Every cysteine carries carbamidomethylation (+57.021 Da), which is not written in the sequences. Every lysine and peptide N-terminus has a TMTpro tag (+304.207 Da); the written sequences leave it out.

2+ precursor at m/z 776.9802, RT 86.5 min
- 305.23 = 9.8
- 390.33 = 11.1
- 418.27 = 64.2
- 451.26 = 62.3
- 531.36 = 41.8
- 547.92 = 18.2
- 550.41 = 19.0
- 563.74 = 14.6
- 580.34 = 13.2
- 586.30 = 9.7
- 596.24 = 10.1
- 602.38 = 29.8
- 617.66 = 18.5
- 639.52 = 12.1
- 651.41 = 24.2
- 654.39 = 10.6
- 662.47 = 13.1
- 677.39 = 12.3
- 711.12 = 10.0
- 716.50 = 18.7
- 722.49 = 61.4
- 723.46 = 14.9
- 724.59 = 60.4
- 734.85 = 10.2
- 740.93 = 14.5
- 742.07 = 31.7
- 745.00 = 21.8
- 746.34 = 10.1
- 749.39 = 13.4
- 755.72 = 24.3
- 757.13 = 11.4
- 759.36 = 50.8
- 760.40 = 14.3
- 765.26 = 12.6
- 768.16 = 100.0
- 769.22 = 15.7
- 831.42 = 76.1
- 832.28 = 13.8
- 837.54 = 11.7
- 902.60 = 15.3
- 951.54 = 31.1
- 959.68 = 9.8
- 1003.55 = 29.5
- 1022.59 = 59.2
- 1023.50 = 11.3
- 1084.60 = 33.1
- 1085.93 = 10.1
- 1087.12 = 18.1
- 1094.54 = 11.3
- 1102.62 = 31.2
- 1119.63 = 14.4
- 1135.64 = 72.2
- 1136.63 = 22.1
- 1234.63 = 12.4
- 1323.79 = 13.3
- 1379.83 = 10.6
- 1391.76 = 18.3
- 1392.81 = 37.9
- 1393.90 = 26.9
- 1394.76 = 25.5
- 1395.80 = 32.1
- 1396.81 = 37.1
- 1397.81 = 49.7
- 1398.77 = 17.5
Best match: IIANDATVK
Posterior probability: 99%
Modifications: only the fixed ones | Formula: C57[13C]14H123N13[15N]4O20 | Calculated monoisotopic mass: 1551.9481 Da | Error: -1.5 ppm | Intensity explained: 52% | Backbone bonds with an ion: 8 of 8 | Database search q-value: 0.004 | Species: Homo sapiens | Stretches of unproven order: none
Labelled peaks:
* 390.33 = a1+
* 418.27 = b1+
* 451.26 = y1+
* 531.36 = b2+
* 550.41 = y2+
* 602.38 = b3+
* 651.41 = y3+
* 716.50 = b4+
* 722.49 = y4+
* 723.46 = y4+ 13C
* 768.16 = p-H2O++
* 831.42 = b5+
* 832.28 = b5+ 13C
* 837.54 = y5+
* 902.60 = b6+
* 951.54 = y6+
* 1003.55 = b7+
* 1022.59 = y7+
* 1023.50 = y7+ 13C
* 1084.60 = b8-H2O+
* 1102.62 = b8+
* 1135.64 = y8+
* 1136.63 = y8+ 13C

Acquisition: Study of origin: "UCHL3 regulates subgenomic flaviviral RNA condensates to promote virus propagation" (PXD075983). Sample organism: Homo sapiens. The protease here was trypsin. Fragmentation: CID; instrument: Q Exactive HF. Low-resolution MS/MS; allow 0.5 m/z on fragment masses.